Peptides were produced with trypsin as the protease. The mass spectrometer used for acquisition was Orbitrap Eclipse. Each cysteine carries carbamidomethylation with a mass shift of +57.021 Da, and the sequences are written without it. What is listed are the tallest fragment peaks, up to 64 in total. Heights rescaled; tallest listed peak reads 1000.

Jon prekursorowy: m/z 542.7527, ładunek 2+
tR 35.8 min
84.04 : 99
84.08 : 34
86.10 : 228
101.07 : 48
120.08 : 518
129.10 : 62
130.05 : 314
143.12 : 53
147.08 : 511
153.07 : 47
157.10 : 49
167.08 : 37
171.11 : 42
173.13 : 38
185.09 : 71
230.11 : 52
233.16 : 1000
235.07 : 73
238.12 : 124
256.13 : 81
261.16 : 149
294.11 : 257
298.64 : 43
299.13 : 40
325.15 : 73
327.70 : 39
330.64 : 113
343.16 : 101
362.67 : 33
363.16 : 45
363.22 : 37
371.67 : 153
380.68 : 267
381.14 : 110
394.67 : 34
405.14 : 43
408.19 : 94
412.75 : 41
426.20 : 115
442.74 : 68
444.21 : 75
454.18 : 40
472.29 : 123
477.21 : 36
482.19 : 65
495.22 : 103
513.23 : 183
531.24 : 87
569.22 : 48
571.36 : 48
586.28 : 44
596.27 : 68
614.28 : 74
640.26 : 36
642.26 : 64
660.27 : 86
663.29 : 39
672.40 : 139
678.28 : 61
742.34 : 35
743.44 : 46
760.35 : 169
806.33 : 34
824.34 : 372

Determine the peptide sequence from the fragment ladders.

For the precursor at m/z 542.7527 in charge state 2+, the neutral mass is 1083.491 Da.

Starting from water plus a proton (19.018), the y series reads from the C-terminus:
y1 147.08: +128.06 = Q
y2 294.11: +147.03 = M(+15.99)
y3 381.14: +87.03 = S
y4 482.19: +101.05 = T
y5 569.22: +87.03 = S
y6 640.26: +71.04 = A
y8 824.34: +184.08 = possibly P + S (order not shown)
What remains between the final y ion and the whole peptide (MH+)? 260.16 = possibly F + L/I (order not shown)

The steps fix [gap 260.16][gap 184.08]ASTSM(+15.99)Q, where a mass stands for residues that they leave open.

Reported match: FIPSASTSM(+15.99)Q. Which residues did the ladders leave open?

The gap of 260.16 is FI, calculated 260.152.
The gap of 184.08 is PS, calculated 184.085.
Its calculated mass is 1083.491 Da, and the precursor gives 1083.491.

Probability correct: 99%
Assignments: 84.04 -> immonium Q-NH3, 86.10 -> immonium L/I, 101.07 -> immonium Q, 120.08 -> immonium F, 130.05 -> y1-NH3, 147.08 -> y1, 157.10 -> internal-PS-CO, 167.08 -> internal-PS-H2O, 185.09 -> internal-PS, 230.11 -> y2-CH4SO, 233.16 -> a2, 235.07 -> internal-SM(+15.99), 238.12 -> internal-PSA-H2O, 256.13 -> internal-PSA, 261.16 -> b2, 294.11 -> y2, 343.16 -> internal-PSAS, 381.14 -> y3, 444.21 -> internal-PSAST, 482.19 -> y4, 531.24 -> internal-PSASTS, 569.22 -> y5, 640.26 -> y6, 663.29 -> y7-CH4SO, 760.35 -> y8-CH4SO, 806.33 -> y8-H2O, 824.34 -> y8